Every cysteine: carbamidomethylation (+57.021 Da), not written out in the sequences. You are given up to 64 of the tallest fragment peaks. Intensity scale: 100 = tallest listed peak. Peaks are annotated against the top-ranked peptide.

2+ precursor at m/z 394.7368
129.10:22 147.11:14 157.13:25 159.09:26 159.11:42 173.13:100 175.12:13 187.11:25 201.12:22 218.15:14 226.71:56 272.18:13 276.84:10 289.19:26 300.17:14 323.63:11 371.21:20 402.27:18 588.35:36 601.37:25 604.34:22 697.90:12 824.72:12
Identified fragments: 129.10: y1-H2O, 147.11: y1, 159.09: imm(W), 173.13: a2, 201.12: b2, 218.15: y2, 272.18: int(LW-CO), 289.19: y3, 300.17: int(LW), 371.21: int(WIA), 402.27: y4, 588.35: y5
Leading candidate: SLWIAAK
Match confidence: 0.99
Intensity explained: 56%; Bonds covered: 5 of 6; From protein: DNA polymerase subunit gamma-1 (POLG, P54098)

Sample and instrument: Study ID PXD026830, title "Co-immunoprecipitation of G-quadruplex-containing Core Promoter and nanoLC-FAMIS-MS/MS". Organism(s): Homo sapiens. Experimental condition: strain: HEK293T; material: nuclear extract; extract: pull-down with biotinylated G4-containing core promoter DNA; treatment: vehicle (DMSO). The protein sample was treated with trypsin for digestion. Note that the data were acquired on Orbitrap Exploris 480 with HCD fragmentation.